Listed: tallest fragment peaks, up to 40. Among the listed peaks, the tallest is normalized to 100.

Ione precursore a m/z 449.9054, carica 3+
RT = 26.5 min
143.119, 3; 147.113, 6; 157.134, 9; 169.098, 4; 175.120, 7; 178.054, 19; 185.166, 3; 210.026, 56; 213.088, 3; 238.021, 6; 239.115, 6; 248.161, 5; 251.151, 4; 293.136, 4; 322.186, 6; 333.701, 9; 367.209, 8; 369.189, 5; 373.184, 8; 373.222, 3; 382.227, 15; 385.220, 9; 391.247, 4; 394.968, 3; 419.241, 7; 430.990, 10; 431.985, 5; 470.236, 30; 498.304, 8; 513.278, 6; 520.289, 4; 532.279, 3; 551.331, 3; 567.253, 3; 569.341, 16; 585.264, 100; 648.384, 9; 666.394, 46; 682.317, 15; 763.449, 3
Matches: {"DTRPDPPALHTK": "confident"}
Modifications: none | Formula: C58H94N18O19 | Calculated mass: 1346.6943 Da | Mass error: +0.1 ppm | Share of listed intensity explained: 72% | Protein: Dihydroorotate dehydrogenase (quinone), mitochondrial (CHLRE_03g199423v5, A0A2K3DZJ5) | Species: Chlamydomonas reinhardtii | Measured neutral mass: 1346.694 Da | Order taken from the database: D1-R3
Explained peaks: b5+ = 585.264; y6+ = 666.394; b4+ = 470.236; y5+ = 569.341; b6+ = 682.317; y7++ = 382.227; y3+ = 385.220; y6++ = 333.701; y6-H2O+ = 648.384; b3+ = 373.184; y4+ = 498.304; y3-H2O+ = 367.209; int(PALH) = 419.241; int(HT) = 239.115; int(ALH) = 322.186; y1+ = 147.113; y2+ = 248.161; int(RPD) = 369.189; int(LH) = 251.151; int(PALHT) = 520.289; b5++ = 293.136; int(PA) = 169.098; y7+ = 763.449; b5-H2O+ = 567.253; y5-H2O+ = 551.331; int(PD) = 213.088; y7-H2O++ = 373.222

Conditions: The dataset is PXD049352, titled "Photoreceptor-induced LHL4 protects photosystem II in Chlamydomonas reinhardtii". The biological material was derived from Chlamydomonas reinhardtii. Digestion enzyme: trypsin. MS/MS acquired on Orbitrap Exploris 480.